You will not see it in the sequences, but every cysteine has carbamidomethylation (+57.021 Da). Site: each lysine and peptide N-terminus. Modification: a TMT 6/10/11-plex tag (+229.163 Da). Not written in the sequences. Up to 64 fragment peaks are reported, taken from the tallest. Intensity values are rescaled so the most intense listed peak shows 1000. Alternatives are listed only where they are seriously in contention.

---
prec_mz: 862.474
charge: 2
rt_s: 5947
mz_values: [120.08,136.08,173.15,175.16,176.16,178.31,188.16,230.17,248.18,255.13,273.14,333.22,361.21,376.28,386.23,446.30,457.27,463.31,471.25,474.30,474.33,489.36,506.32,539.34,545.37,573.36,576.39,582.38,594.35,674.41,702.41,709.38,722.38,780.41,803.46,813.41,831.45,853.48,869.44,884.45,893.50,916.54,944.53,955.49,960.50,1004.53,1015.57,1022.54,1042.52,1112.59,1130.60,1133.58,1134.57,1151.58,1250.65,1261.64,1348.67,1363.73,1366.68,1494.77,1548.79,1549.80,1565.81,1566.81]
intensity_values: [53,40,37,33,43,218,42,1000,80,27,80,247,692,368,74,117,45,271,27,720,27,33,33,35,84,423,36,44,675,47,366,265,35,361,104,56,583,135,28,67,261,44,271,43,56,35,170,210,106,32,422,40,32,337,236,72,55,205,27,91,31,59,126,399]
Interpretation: MLVEELADMSK - 0.99
PTMs: only the fixed ones; Molecular formula: C69[13C]8H132N14[15N]2O23S2; Theoretical neutral mass: 1722.9302 Da; Share of listed intensity explained: 79%; Cleavages seen: 10 of 10; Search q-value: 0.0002; Order not shown by the fragments: none
What each peak is: cleaved tag 230.17, b2 474.30, b1 361.21, y3 594.35, b5 831.45, b3 573.36, b8 1130.60, y1 376.28, b4 702.41, y5 780.41, y8 1151.58, y2 463.31, b6 944.53, y4 709.38, y6 893.50, a1 333.22, y9 1250.65, y7 1022.54, y10 1363.73, b7 1015.57, a2 446.30, a5 803.46, a3 545.37, b9 1261.64, b10 1348.67, a4 674.41, a6 916.54, y8-H2O 1133.58, y7-H2O 1004.53, b8-H2O 1112.59, LVEE internal 471.25

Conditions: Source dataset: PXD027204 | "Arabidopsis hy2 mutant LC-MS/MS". Taxon: Arabidopsis thaliana. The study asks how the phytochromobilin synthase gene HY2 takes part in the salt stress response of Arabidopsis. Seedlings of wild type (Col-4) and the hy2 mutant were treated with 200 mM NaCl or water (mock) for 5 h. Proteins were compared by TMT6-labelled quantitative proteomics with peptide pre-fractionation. The sample: strain: Col-4; material: seedlings; genotype: wild type; medium: half-strength Murashige and Skoog, 1% sucrose, agar; fraction: 5. Digestion protease: trypsin. Fragment spectra were generated by HCD and measured on Orbitrap Fusion Lumos.